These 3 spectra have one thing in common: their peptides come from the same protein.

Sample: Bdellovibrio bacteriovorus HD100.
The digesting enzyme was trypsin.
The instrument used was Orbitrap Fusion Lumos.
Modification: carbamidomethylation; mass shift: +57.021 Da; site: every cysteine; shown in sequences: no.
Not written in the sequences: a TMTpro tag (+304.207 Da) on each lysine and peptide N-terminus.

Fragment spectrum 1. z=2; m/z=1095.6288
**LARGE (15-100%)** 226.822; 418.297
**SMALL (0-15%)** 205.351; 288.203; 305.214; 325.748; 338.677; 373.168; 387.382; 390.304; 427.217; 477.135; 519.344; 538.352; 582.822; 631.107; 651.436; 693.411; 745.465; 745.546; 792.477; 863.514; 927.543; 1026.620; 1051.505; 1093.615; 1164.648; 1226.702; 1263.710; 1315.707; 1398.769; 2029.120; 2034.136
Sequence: ITSSVATEAVFELSK (99%)
Annotated peaks:
m/z 418.297: b1
m/z 538.352: y2
m/z 792.477: b5
m/z 1263.710: b10
m/z 863.514: b6
m/z 651.436: y3
m/z 927.543: y5
m/z 1398.769: y10
m/z 1026.620: y6
m/z 1226.702: y8
m/z 390.304: a1
m/z 1164.648: b9
m/z 693.411: b4
m/z 1093.615: b8
m/z 305.214: tag ion
m/z 373.168: ATEA internal
m/z 519.344: b2

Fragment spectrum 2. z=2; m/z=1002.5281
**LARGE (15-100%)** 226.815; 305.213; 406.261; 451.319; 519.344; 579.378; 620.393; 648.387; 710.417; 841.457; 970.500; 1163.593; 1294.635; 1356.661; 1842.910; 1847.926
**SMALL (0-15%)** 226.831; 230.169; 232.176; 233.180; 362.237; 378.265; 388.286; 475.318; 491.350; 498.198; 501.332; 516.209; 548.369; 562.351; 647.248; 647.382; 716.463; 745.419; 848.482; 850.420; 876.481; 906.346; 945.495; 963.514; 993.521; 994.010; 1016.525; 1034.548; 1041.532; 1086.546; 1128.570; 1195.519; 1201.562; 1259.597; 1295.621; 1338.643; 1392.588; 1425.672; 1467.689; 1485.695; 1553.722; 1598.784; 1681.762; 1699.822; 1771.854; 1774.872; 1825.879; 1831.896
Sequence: TLEPMSAEMMQK (99%)
Annotated peaks:
m/z 648.387: b3
m/z 1356.661: y9
m/z 406.261: b1
m/z 451.319: y1
m/z 519.344: b2
m/z 579.378: y2
m/z 1163.593: b8
m/z 710.417: y3
m/z 841.457: y4
m/z 620.393: a3
m/z 305.213: tag ion
m/z 1294.635: b9
m/z 970.500: y5
m/z 1128.570: y7
m/z 876.481: b5
m/z 1425.672: b10
m/z 1034.548: b7
m/z 993.521: p-H2O^2
m/z 1485.695: y10
m/z 963.514: b6
m/z 1041.532: y6
m/z 378.265: a1
m/z 1553.722: b11
m/z 1598.784: y11
m/z 516.209: PMSAE internal
m/z 647.248: PMSAEM internal
m/z 562.351: y2-NH3
m/z 501.332: b2-H2O
m/z 491.350: a2
m/z 994.010: p-NH3^2
m/z 1338.643: y9-H2O
m/z 848.482: a5
m/z 1467.689: y10-H2O
m/z 1259.597: y8
m/z 945.495: b6-H2O

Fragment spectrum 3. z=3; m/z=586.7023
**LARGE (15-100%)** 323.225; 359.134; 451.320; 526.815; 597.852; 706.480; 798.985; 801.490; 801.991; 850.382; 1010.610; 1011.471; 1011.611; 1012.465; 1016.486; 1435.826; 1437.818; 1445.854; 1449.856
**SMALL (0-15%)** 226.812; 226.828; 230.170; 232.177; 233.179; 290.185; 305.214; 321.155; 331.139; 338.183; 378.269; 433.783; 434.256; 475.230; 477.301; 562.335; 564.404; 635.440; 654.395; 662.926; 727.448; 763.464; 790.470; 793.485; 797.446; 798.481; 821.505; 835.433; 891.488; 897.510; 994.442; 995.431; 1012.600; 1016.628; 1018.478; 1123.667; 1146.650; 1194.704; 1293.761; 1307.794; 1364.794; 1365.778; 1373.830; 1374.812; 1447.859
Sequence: EKADAAIK (99%)
Annotated peaks:
m/z 526.815: b4^2
m/z 451.320: y1
m/z 597.852: b6^2
m/z 706.480: y4
m/z 654.395: b7^2
m/z 564.404: y2
m/z 562.335: b5^2
m/z 305.214: tag ion
m/z 635.440: y3
m/z 434.256: b1
m/z 662.926: y7^2
m/z 821.505: y5
m/z 433.783: b2^2
m/z 1194.704: b6
m/z 1123.667: b5

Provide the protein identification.
Uncharacterized protein (Bd2456, Q6MKE2).

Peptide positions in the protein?
EKADAAIK (212-219), ITSSVATEAVFELSK (260-274), TLEPMSAEMMQK (304-315).

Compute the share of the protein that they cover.
Together they cover 35 out of 345 residues (10%).